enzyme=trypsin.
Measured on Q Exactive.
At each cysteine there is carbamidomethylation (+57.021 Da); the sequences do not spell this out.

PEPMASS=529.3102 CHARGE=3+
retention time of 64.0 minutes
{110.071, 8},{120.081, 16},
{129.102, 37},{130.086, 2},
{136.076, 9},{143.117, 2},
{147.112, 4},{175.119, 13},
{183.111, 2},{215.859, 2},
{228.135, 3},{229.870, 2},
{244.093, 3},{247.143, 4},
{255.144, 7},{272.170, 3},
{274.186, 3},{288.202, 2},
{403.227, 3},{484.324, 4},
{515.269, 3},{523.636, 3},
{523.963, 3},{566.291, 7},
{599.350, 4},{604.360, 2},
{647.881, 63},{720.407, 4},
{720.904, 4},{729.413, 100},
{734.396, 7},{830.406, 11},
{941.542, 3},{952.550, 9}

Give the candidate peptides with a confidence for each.
KYSVRPNTGVVLPR 99%

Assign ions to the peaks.
immonium Y: 136.076
y1: 175.119
y2-NH3: 255.144
y2: 272.170
y4: 484.324
parent-NH3³⁺: 523.636
y11²⁺: 604.360
y12²⁺: 647.881
y13-H2O²⁺: 720.407
y13-NH3²⁺: 720.904
y13²⁺: 729.413
y9: 952.550

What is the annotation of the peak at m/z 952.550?
m/z 952.550 represents y9, namely the last 9 residues (PNTGVVLPR), charge 1+.

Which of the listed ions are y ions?
y1, y2, y4, y9, y11, y12 and y13.

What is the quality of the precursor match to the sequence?
The expected m/z is 529.3106, making the error -0.8 ppm.

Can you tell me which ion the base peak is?
m/z 729.413 is identified as y13²⁺, representing the last 13 residues (YSVRPNTGVVLPR), charge 2+.